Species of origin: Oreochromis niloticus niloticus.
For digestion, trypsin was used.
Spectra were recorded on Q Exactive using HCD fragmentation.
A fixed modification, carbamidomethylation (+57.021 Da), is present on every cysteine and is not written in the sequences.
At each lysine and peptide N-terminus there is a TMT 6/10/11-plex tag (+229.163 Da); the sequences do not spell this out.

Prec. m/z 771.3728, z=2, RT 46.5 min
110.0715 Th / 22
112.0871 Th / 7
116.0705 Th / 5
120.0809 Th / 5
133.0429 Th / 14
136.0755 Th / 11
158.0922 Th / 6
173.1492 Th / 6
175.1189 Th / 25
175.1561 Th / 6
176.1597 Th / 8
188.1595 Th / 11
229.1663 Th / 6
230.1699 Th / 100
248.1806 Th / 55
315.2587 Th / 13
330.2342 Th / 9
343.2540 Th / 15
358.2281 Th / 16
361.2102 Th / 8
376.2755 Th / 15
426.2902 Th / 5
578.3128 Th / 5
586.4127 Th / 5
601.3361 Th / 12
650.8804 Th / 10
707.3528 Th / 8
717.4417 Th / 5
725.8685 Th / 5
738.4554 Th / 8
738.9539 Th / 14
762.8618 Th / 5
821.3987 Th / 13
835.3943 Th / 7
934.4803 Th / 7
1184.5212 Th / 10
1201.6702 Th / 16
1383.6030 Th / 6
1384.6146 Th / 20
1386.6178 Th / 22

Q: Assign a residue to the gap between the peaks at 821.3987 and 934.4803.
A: For a gap of 113.0816, the match is leucine or isoleucine (L/I), with residue mass 113.0841.

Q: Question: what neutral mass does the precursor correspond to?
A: Take the m/z, subtract 1.00728, multiply what remains by 2, and you get 1540.731 Da.

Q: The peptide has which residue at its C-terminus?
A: Arginine, R.

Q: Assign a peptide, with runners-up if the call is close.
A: QGYENLCCLR
Estimated probability: 99%

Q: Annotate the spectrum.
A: whole tag 230.1699, y1 175.1189, b1 358.2281, C(cam) immonium 133.0429, b5 821.3987, Y immonium 136.0755, y9 1184.5212, a1 330.2342, b4 707.3528, R-NH3 immonium 112.0871, b6 934.4803, y6 835.3943, y1-NH3 158.0922, b3 578.3128, precursor-NH3(2+) 762.8618

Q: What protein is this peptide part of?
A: Protein BUD31 homolog (BUD31, A0A669F3K9), residues 95 to 104.

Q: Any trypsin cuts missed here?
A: No, none.